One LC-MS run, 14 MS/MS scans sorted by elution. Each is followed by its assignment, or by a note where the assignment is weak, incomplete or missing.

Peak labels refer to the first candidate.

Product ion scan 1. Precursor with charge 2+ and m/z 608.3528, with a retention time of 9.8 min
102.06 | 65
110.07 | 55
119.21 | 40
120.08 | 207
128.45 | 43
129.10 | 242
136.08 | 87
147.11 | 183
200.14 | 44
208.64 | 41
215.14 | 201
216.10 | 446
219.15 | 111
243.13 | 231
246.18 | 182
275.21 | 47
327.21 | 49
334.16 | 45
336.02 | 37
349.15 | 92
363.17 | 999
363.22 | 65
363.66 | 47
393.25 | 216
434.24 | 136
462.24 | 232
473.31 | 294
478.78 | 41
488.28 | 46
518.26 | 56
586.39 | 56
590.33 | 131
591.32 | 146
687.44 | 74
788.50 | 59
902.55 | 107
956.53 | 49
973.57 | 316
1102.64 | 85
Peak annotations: y1 +K = 147.11; y2 +K = 275.21; y4 +PT = 473.31; y5 +I = 586.39; y6 +T = 687.44; y7 +T = 788.50; y9 +AN = 973.57; b2 +IE = 243.13; y1-18 = 129.10; y9-17 = 956.53; y9-17^2 = 478.78; a2 = 215.14; immonium E = 102.06
First choice: IEANTTIPTKK
Posterior probability: 99%
Lower-ranked matches: none close
PTMs: none | Explained intensity: 33% | Organism: Cellulophaga lytica | Neutral mass: 1214.691 Da

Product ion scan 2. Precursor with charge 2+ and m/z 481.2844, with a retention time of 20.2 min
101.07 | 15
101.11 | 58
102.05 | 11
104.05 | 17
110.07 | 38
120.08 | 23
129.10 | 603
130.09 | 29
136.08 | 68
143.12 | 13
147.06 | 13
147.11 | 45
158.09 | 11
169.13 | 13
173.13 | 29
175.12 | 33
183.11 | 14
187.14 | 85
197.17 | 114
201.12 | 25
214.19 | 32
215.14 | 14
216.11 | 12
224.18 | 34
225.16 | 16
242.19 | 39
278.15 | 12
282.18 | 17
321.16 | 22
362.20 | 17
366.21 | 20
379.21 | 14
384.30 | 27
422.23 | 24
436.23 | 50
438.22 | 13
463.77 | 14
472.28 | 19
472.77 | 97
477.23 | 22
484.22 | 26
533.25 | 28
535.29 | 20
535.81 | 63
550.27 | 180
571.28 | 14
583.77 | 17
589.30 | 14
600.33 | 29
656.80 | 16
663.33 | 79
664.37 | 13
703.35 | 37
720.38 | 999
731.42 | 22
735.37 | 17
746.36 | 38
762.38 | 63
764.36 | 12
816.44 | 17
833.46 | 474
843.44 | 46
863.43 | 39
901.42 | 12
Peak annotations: y1 +R = 175.12; y3 +FG = 379.21; y4 +G = 436.23; y5 +N = 550.27; y7 +GI = 720.38; y8 +I = 833.46; b2 +KI = 242.19; y1-17 = 158.09; y5-17 = 533.25; y7-17 = 703.35; y8-17 = 816.44; b2-18 = 224.18; b2-17 = 225.16; b3-17 = 282.18; a1 = 101.11; a2 = 214.19; precursor-18^2 = 472.28; precursor-17^2 = 472.77; immonium F = 120.08
First choice: KIGINGFGR
Posterior probability: 99%
Lower-ranked matches: none close
PTMs: none | Explained intensity: 54% | Organism: Cellulophaga lytica | Neutral mass: 960.554 Da

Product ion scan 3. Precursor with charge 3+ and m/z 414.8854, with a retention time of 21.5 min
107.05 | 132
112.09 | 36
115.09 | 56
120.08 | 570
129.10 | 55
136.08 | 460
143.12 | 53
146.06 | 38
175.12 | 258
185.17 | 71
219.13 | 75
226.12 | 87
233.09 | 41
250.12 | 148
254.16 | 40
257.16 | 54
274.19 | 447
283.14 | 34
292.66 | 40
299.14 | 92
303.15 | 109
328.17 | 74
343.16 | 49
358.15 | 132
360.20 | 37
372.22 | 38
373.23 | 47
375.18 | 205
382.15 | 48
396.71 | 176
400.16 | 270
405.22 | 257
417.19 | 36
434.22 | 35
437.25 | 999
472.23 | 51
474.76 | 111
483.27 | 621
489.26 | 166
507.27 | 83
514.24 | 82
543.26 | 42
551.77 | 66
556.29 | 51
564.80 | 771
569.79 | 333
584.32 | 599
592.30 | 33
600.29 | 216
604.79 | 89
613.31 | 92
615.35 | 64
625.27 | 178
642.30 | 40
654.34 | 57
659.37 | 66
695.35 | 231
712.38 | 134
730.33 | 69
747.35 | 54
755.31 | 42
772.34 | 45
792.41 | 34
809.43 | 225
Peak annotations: y1 +R = 175.12; y2 +V = 274.19; y3 +Y = 437.25; y3^2 = 219.13; y4 +F = 584.32; y4^2 = 292.66; y5 +Q = 712.38; y6 +P = 809.43; y6^2 = 405.22; y7^2 +R = 483.27; y8^2 +Y = 564.80; b3 +NYR = 434.22; y2-17 = 257.16; y5-17 = 695.35; y6-17 = 792.41; y6-17^2 = 396.71; y7-17^2 = 474.76; y8-17^2 = 556.29; b3-17 = 417.19; b4-17 = 514.24; b5-17 = 642.30; a2 = 250.12; internal-PQ = 226.12; internal-RP = 254.16; immonium R-17 = 112.09; immonium F = 120.08; immonium Y = 136.08
First choice: NYRPQFYVR
Posterior probability: 99%
Lower-ranked matches: none close
PTMs: none | Explained intensity: 67% | Organism: Cellulophaga lytica | Neutral mass: 1241.634 Da

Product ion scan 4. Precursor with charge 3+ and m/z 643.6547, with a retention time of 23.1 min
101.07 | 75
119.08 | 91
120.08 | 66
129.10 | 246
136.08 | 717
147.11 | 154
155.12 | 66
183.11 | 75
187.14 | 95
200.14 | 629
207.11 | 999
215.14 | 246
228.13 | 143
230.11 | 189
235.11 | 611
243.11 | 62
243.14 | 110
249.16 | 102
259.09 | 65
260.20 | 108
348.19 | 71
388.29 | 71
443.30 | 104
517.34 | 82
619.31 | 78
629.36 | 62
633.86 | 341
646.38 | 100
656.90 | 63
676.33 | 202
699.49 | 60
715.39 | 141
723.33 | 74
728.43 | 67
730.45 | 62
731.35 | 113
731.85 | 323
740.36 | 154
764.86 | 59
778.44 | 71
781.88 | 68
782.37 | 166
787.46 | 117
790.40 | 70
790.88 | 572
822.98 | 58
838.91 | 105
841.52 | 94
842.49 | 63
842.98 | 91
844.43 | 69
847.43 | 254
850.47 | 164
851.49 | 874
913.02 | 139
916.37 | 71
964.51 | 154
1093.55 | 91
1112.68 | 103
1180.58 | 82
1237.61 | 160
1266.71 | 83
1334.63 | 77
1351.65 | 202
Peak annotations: y1 +K = 147.11; y2 +L = 260.20; y3 +K = 388.29; y4 +E = 517.34; y5 +E = 646.38; y7 +GF = 850.47; y8 +N = 964.51; y9 +E = 1093.55; y10 +S = 1180.58; y11 +G = 1237.61; y11^2 = 619.31; y12 +N = 1351.65; y12^2 = 676.33; y13^2 +Q = 740.36; y14^2 +T = 790.88; y15^2 +I = 847.43; b2 +AY = 235.11; b3 +I = 348.19; y1-18 = 129.10; y12-17 = 1334.63; y13-17^2 = 731.85; y14-18^2 = 781.88; y14-17^2 = 782.37; y15-17^2 = 838.91; a2 = 207.11; internal-IT-28 = 187.14; internal-IT = 215.14; internal-TQ = 230.11; internal-QN = 243.11; internal-EE = 259.09; immonium Q = 101.07; immonium F = 120.08; immonium Y = 136.08
First choice: AYITQNGSENGFEEKLK as its M+1 isotope
Posterior probability: 99%
Lower-ranked matches: none close
PTMs: none | Explained intensity: 61% | Organism: Cellulophaga lytica | Neutral mass: 1927.942 Da (M+1 peak)

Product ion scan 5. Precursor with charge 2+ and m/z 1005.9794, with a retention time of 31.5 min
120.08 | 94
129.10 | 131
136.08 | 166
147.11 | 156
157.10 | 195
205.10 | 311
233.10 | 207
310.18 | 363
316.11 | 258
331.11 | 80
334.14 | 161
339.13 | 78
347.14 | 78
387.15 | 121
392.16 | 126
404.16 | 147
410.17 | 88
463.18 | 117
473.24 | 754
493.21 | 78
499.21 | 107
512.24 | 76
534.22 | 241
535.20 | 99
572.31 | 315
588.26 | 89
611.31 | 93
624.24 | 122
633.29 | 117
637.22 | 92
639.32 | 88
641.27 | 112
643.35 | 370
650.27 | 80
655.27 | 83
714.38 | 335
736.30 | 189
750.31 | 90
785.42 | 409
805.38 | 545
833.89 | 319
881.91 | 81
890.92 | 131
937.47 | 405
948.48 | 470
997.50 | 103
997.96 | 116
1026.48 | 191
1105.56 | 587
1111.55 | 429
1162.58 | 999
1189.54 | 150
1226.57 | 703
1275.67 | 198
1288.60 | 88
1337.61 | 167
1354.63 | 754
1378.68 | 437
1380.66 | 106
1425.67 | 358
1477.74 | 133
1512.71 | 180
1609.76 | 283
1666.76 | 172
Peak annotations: y1 +K = 147.11; y5 = 639.32; y8 +PSN = 937.47; y10 +PA = 1105.56; y11 +G = 1162.58; y12 +I = 1275.67; y13 +C = 1378.68; y14 +V = 1477.74; b3 +FAD = 334.14; b4 +E = 463.18; b5 +A = 534.22; b6 +V = 633.29; b7 +C = 736.30; y1-18 = 129.10; b14-18 = 1354.63; internal-ADE = 316.11; internal-ADEA = 387.15; immonium F = 120.08; immonium Y = 136.08
First choice: FADEAVCIGPAPSNESYLK
Posterior probability: 90%
Lower-ranked matches: none close
Organism: Cellulophaga lytica | Neutral mass: 2009.944 Da

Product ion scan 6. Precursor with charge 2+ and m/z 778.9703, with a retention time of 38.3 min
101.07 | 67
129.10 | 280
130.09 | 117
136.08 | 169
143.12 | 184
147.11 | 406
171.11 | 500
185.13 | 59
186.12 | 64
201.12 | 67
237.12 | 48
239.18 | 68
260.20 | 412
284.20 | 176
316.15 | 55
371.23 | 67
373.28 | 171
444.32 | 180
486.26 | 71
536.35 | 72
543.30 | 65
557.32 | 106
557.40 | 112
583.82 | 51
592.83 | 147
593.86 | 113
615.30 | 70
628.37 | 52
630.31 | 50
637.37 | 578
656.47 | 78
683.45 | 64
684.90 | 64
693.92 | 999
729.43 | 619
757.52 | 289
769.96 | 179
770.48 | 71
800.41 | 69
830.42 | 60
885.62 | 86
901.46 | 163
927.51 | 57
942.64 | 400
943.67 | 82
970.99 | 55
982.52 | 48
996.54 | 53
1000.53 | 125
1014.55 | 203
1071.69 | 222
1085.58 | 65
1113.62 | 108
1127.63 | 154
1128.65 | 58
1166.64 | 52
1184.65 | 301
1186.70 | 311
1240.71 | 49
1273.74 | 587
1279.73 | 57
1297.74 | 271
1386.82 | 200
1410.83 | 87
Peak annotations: y1 +K = 147.11; y2 +L = 260.20; y3 +L = 373.28; y4 +A = 444.32; y5 +L = 557.40; y6 +V = 656.47; y7 +T = 757.52; y8 +K = 885.62; y9 +G = 942.64; y10 +E = 1071.69; y10^2 = 536.35; y11 +D = 1186.70; y11^2 = 593.86; y12 +S = 1273.74; y12^2 = 637.37; y13 +L = 1386.82; y13^2 = 693.92; y14^2 +A = 729.43; b2 +VA = 171.11; b3 +L = 284.20; b4 +S = 371.23; b5 +D = 486.26; b6 +E = 615.30; b8 +GK = 800.41; b9 +T = 901.46; b10 +V = 1000.53; b11 +L = 1113.62; b11^2 = 557.32; b12 +A = 1184.65; b12^2 = 592.83; b13 +L = 1297.74; b14 +L = 1410.83; y1-18 = 129.10; y1-17 = 130.09; y12-18^2 = 628.37; b10-18 = 982.52; b12-18 = 1166.64; b12-18^2 = 583.82; b13-18 = 1279.73; a2 = 143.12; precursor-18^2 = 769.96; internal-AL = 185.13; internal-GK = 186.12; internal-LS = 201.12; internal-LSD = 316.15
First choice: VALSDEGKTVLALLK
Posterior probability: 99%
Lower-ranked matches: none close
PTMs: none | Explained intensity: 86% | Organism: Cellulophaga lytica | Neutral mass: 1555.926 Da

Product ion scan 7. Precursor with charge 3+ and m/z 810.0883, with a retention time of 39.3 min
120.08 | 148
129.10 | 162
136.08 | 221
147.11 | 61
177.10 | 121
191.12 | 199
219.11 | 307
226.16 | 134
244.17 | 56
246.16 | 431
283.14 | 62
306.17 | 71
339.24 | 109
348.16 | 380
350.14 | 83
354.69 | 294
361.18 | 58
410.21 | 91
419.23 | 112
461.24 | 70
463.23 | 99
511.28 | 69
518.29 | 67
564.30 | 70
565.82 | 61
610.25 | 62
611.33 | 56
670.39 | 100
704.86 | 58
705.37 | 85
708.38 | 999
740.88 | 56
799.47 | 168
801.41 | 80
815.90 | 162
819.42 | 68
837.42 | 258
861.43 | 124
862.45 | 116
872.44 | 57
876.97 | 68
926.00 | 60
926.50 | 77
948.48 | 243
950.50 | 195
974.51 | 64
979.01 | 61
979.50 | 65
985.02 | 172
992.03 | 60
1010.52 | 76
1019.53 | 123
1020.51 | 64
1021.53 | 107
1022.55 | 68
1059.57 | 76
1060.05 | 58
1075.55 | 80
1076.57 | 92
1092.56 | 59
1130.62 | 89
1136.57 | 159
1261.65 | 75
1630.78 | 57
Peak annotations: y1 +K = 147.11; y4 +SNA = 419.23; y5 +V = 518.29; y8 +DDI = 861.43; y9 +I = 974.51; y10 +T = 1075.55; y15^2 = 819.42; y1-18 = 129.10; a2 = 177.10; immonium F = 120.08; immonium Y = 136.08
First choice: GFNQMVLYGKDVTIDDIVSNAK as its M+1 isotope
Posterior probability: 85%
Lower-ranked matches: none close
PTMs: none | Explained intensity: 15% | Organism: Cellulophaga lytica | Neutral mass: 2427.243 Da (M+1 peak)

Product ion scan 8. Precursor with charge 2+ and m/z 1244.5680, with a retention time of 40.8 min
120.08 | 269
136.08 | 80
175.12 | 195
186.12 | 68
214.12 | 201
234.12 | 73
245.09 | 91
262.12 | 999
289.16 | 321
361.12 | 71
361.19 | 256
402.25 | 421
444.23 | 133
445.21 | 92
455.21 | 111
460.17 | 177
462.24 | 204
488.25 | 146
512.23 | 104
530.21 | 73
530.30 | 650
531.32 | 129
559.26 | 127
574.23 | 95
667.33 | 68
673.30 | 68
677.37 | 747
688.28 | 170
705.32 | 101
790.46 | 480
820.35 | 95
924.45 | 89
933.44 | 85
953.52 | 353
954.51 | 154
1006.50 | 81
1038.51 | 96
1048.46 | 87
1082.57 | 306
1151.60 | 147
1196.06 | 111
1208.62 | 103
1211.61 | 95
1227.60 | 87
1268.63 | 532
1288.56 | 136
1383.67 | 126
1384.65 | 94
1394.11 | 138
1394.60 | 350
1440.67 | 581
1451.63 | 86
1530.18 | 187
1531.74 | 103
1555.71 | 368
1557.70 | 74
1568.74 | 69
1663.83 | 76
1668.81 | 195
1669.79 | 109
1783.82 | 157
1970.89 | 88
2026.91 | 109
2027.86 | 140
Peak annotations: y1 +R = 175.12; y2 +N = 289.16; y3 +L = 402.25; y4 +Q = 530.30; y5 +F = 677.37; y6 +L = 790.46; y7 +Y = 953.52; y8 +E = 1082.57; y9 +E = 1211.61; y10 +G = 1268.63; y11 +D = 1383.67; y12 +G = 1440.67; y13 +D = 1555.71; y14 +L = 1668.81; y15 +D = 1783.82; y18 +GGE = 2026.91; b2 +FN = 262.12; b3 +V = 361.19; b4 +T = 462.24; b7 +GGE = 705.32; b8 +D = 820.35; b9 +L = 933.44; b10 +D = 1048.46; b2-17 = 245.09; b4-18 = 444.23; b4-17 = 445.21; b6-17 = 559.26; a2 = 234.12; internal-NV-28 = 186.12; internal-NV = 214.12; immonium F = 120.08; immonium Y = 136.08
First choice: FNVTGGEDLDGDGEEYLFQLNR
Posterior probability: 99%
Lower-ranked matches: none close
PTMs: none | Explained intensity: 70% | Organism: Cellulophaga lytica | Neutral mass: 2487.121 Da

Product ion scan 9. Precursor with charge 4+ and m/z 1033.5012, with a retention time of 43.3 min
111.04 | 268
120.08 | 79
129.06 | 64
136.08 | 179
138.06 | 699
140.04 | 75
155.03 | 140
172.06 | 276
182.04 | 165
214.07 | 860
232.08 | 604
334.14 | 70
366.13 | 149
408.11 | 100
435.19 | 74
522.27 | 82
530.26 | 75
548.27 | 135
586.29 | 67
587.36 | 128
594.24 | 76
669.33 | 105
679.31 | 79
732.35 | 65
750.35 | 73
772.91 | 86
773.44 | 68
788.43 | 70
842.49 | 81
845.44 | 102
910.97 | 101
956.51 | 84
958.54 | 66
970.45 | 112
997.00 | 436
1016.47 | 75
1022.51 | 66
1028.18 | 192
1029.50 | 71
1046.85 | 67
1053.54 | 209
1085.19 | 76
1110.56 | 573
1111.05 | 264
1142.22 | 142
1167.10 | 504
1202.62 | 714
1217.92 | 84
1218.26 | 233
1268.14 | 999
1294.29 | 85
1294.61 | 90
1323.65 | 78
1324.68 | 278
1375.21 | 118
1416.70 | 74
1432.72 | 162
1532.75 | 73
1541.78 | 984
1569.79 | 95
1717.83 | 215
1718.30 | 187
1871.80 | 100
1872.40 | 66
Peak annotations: y5 = 587.36; y6 +W = 773.44; y30^3 = 1217.92; b3 +YSD = 366.13; b5 +ID = 594.24; b9 = 1016.47; immonium F = 120.08; immonium Y = 136.08; y30^3 isotope = 1218.26
First choice: YSDIDITAHPEEHETPDKFQAEWDKFNLWPLVMK as its M+1 isotope
Posterior probability: 60%
Lower-ranked matches: none close
Neutral mass: 4129.976 Da (M+1 peak)

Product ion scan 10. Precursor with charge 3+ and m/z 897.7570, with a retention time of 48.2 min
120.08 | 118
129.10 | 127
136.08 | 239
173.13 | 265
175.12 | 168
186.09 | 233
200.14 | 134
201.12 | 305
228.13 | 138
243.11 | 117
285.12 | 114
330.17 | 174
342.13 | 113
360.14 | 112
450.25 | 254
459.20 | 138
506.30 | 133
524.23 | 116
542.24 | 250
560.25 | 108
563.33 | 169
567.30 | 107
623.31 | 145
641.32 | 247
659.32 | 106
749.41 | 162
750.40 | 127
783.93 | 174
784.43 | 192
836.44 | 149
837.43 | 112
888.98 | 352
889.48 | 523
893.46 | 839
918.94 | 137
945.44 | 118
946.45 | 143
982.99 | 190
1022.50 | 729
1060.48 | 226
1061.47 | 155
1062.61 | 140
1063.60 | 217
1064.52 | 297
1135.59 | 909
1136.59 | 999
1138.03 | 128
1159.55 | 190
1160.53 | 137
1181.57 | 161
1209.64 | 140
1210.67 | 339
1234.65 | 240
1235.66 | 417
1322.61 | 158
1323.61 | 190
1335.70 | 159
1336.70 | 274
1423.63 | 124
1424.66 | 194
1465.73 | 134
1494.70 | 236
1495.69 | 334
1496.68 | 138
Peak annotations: y7 = 945.44; y8 +D = 1060.48; y9 +V = 1159.55; y10 +Y = 1322.61; y11 +T = 1423.63; y12 +A = 1494.70; b2 +AN = 186.09; b3 +G = 243.11; y1-18 = 129.10; immonium F = 120.08; immonium Y = 136.08; y10 isotope = 1323.61
First choice: ANGSSFYQDLIATYVDC[+71.0371]GFYKEK as its M+1 isotope
Posterior probability: 90%
Lower-ranked matches: none close
Organism: Cellulophaga lytica | Neutral mass: 2690.249 Da (M+1 peak)

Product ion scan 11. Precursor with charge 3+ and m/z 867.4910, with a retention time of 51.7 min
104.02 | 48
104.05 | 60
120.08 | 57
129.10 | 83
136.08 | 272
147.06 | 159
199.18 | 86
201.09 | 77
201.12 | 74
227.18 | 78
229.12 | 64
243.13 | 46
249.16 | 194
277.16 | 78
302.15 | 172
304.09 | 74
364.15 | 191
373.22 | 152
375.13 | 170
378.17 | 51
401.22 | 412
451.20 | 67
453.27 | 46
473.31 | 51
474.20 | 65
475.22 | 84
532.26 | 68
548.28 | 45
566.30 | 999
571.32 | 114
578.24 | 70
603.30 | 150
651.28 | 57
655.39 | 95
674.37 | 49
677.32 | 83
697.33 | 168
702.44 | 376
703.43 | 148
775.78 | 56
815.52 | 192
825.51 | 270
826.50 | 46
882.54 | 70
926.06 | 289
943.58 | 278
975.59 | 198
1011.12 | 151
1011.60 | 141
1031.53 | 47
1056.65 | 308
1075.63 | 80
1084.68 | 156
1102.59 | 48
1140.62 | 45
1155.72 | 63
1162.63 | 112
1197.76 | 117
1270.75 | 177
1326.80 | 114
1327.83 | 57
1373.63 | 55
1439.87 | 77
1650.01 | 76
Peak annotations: y5 = 473.31; y11 = 1084.68; y12 +I = 1197.76; y13 +E = 1326.80; y14 +L = 1439.87; y16 +PL = 1650.01; y16^2 = 825.51; y17^2 +N = 882.54; y18^2 +S = 926.06; y19^2 +V = 975.59; y20^2 +A = 1011.12; y21^2 +E = 1075.63; y22^2 +C[+71.0371] = 1162.63; b2 +IY = 277.16; b3 +C[+71.0371] = 451.20; b5 +EA = 651.28; y1-18 = 129.10; y2-17 = 201.12; y13-17^2 = 655.39; a2 = 249.16; internal-C[+71.0371]EA = 375.13; internal-PLLE = 453.27; internal-C[+71.0371]EAV = 474.20; immonium Y = 136.08
First choice: IYC[+71.0371]EAVSNPLLEIADIKALAALAK
Posterior probability: 90%
Lower-ranked matches: none close
Organism: Cellulophaga lytica | Neutral mass: 2599.451 Da

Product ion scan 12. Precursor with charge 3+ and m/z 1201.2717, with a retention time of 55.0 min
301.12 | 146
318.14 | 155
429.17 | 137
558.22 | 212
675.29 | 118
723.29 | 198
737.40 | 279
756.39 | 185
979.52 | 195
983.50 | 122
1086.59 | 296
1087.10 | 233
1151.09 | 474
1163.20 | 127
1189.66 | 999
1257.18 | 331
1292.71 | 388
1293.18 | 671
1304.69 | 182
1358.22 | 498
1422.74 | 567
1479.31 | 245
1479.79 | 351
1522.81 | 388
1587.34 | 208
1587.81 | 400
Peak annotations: y6 = 737.40; y8 +EI = 979.52; y10 +PI = 1189.66; y11 +D = 1304.69; y18^2 = 1086.59; y19^2 +E = 1151.09; y21^2 +LV = 1257.18; y22^2 +A = 1292.71; y23^2 +M = 1358.22; y24^2 +E = 1422.74; y25^2 +L = 1479.31; y26^2 +S = 1522.81; y27^2 +E = 1587.34; b3 +AND = 301.12; b4 +Q = 429.17; b5 +E = 558.22
First choice: ANDQESLEMALVENIQRQDLDPIEIALSYQR
Posterior probability: 90%
Lower-ranked matches: none close
PTMs: none | Explained intensity: 68% | Organism: Cellulophaga lytica | Neutral mass: 3600.793 Da

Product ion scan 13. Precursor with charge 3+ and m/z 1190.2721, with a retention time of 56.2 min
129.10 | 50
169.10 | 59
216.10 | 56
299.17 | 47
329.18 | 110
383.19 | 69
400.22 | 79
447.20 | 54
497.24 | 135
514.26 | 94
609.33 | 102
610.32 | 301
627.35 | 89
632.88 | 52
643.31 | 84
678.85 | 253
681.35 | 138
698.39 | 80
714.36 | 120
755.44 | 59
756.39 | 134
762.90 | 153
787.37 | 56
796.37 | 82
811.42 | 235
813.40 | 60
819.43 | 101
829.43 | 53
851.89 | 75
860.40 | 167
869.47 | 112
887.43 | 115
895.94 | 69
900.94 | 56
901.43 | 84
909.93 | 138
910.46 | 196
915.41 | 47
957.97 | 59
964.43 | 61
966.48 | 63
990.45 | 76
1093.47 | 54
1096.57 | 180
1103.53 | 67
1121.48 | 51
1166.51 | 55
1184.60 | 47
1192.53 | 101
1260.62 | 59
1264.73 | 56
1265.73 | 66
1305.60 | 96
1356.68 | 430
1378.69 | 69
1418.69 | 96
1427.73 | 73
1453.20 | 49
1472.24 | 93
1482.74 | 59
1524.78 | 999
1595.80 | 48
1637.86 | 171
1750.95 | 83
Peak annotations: y7 = 811.42; y9 +WV = 1096.57; y11 +PY = 1356.68; y11^2 = 678.85; y12 +A = 1427.73; y12^2 = 714.36; y13 +P = 1524.78; y13^2 = 762.90; y14 +L = 1637.86; y14^2 = 819.43; y15 +I = 1750.95; b2 +QS = 216.10; b3 +L = 329.18; b4 +A = 400.22; b5 +N = 514.26; b6 +I = 627.35; b7 +A = 698.39; b8 +M = 829.43; b13 = 1418.69; b16^2 +GDE = 860.40; b17^2 +V = 909.93; b18^2 +I = 966.48; y1-18 = 129.10; b4-17 = 383.19; b5-17 = 497.24; b6-18 = 609.33; b6-17 = 610.32; b7-17 = 681.35; b9-17 = 915.41; b15-17^2 = 787.37; b16-17^2 = 851.89; b17-18^2 = 900.94; b17-17^2 = 901.43; b18-17^2 = 957.97; precursor-17^3 = 1184.60; internal-PA = 169.10; internal-LAN = 299.17; internal-PYW = 447.20; internal-PYWVSY = 796.37
First choice: QSLANIAMCMLNKGDEVILPAPYWVSYSDIVK
Posterior probability: 90%
Lower-ranked matches: none close
Organism: Cellulophaga lytica | Neutral mass: 3567.794 Da

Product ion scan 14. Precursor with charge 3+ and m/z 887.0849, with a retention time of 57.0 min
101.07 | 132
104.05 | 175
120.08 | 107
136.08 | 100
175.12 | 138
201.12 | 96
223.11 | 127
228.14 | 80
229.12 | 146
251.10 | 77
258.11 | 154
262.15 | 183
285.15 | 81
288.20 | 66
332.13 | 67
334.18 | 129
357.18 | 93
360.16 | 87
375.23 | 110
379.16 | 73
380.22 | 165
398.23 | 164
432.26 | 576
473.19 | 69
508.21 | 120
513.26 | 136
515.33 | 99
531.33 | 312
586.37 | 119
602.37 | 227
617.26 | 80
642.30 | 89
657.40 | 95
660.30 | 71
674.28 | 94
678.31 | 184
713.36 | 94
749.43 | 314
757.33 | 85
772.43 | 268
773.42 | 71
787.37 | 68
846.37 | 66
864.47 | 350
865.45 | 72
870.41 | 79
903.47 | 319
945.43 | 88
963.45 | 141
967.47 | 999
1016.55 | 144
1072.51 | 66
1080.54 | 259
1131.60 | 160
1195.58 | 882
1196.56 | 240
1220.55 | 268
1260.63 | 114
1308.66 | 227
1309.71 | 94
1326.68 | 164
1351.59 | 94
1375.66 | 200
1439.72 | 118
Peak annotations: y1 +R = 175.12; y2 +S = 262.15; y3 +L = 375.23; y4 +G = 432.26; y5 +V = 531.33; y6 +A = 602.37; y7 +F = 749.43; y8 +D = 864.47; y9 +C = 967.47; y10 +I = 1080.54; y11 +D = 1195.58; y12 +I = 1308.66; y13 +M = 1439.72; b2 +SY = 251.10; b3 +Q = 379.16; b4 +E = 508.21; b6 +GL = 678.31; b9 +GEV = 963.45; b11 +QE = 1220.55; b12 +M = 1351.59; y22-17^2 = 1196.56; b6-18 = 660.30; b8-18 = 846.37; b9-18 = 945.43; a2 = 223.11; internal-LS = 201.12; internal-VQ = 228.14; internal-EV = 229.12; internal-QE = 258.11; internal-DIC = 332.13; internal-EVQ = 357.18; internal-MID = 360.16; immonium Q = 101.07; immonium M = 104.05; immonium F = 120.08; immonium Y = 136.08
First choice: SYQEGLGEVQEMIDICDFAVGLSR
Posterior probability: 90%
Lower-ranked matches: none close
Organism: Cellulophaga lytica | Neutral mass: 2658.233 Da

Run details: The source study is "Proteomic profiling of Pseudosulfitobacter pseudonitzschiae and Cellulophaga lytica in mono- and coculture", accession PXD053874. Species in the dataset: Cellulophaga lytica and Pseudosulfitobacter pseudonitzschiae. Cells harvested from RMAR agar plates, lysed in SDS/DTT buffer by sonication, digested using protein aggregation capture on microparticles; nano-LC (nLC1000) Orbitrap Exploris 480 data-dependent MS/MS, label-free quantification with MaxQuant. Sample conditions: material: cells from agar colonies; medium: RMAR agar (1.2% agar). Proteins were subjected to digestion with trypsin. Measured on Orbitrap Exploris 480 (HCD).